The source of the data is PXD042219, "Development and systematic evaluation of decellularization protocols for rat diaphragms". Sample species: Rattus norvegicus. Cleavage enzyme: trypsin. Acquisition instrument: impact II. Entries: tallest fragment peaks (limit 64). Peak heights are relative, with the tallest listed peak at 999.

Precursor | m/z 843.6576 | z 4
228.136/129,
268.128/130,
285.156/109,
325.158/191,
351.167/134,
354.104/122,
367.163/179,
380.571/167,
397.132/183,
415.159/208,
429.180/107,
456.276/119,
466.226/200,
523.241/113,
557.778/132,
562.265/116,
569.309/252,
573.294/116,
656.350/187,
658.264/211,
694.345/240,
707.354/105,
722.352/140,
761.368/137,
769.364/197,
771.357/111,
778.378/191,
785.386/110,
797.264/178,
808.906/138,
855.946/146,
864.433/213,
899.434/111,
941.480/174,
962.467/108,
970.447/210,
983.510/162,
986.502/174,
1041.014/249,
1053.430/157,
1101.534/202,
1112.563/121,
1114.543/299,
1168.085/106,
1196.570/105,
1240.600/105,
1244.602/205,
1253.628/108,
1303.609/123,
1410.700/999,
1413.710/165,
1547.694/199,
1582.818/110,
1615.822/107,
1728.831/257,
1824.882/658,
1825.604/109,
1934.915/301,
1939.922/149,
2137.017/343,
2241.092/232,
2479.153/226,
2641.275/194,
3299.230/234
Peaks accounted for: no ion series assigned
First choice: unidentified